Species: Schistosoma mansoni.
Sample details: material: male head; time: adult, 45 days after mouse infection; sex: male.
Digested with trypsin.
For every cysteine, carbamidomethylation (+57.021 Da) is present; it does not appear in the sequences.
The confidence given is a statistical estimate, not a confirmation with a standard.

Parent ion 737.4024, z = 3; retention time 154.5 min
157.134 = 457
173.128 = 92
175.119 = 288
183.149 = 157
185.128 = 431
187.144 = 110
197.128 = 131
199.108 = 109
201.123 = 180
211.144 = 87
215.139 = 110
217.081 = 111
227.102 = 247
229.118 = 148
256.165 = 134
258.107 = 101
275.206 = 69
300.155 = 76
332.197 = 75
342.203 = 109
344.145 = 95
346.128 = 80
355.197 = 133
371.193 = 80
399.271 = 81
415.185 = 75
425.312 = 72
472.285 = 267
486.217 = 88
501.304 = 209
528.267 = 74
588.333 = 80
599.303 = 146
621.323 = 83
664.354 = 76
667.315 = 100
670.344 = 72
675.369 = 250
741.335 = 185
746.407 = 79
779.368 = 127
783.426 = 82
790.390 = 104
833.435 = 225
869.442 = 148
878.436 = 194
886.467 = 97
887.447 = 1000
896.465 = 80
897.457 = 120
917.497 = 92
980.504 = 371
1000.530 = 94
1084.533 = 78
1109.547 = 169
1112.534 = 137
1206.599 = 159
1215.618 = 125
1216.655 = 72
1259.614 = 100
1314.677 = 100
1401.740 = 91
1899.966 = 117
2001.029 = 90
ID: ALAADLDLLVNTIPN(+0.98)SSPEKK [almost certain, 99%]
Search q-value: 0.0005
From protein: UTP--glucose-1-phosphate uridylyltransferase (A0A3Q0KM39)
Order taken from the database: A1-L2, A4-D7, N11-T12, P18-E19
Identified fragments:
y8: 887.447
a2: 157.134
b2: 185.128
y6: 675.369
y4: 501.304
y8-H2O: 869.442
y11-H2O 2+: 599.303
b3: 256.165
int(PEK): 355.197
y11: 1215.618
int(LDL): 342.203
y7: 790.390
int(AAD): 258.107
y12: 1314.677
int(DLD): 344.145
y9: 1000.530
b8: 783.426
y5: 588.333
int(LAAD): 371.193
int(ADL): 300.155
int(ADLD): 415.185
b7: 670.344
y2: 275.206